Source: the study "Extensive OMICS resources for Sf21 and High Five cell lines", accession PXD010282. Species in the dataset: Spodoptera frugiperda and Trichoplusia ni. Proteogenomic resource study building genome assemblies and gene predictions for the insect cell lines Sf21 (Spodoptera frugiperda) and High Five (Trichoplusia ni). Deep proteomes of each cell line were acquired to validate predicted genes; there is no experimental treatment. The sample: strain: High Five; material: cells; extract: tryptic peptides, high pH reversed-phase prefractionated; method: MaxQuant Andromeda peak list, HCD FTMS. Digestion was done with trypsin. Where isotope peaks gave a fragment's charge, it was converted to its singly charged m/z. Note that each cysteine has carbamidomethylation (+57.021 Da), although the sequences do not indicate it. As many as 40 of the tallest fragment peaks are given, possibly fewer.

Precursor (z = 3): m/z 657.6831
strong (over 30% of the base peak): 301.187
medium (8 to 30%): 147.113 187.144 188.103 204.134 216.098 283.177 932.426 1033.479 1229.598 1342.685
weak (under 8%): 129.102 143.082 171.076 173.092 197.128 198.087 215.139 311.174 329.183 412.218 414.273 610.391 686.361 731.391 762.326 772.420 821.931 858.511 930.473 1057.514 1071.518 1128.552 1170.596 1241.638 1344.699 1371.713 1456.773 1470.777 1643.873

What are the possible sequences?
NTLTAVGGDFHFTPVIPGK
Chance of being right: 99%

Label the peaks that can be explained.
m/z 129.10: y1-H2O+
m/z 147.11: y1+
m/z 173.09: int(TA)
m/z 187.14: int(TL-CO)
m/z 188.10: a2+
m/z 197.13: int(PV)
m/z 198.09: b2-H2O+
m/z 204.13: y2+
m/z 215.14: int(TL)
m/z 216.10: b2+
m/z 283.18: y3-H2O+
m/z 301.19: y3+
m/z 311.17: b3-H2O+
m/z 329.18: b3+
m/z 412.22: b4-H2O+
m/z 414.27: y4+
m/z 610.39: y6+
m/z 686.36: y13++
m/z 821.93: y16++
m/z 858.51: y8+
m/z 1371.71: y13+
m/z 1470.78: y14+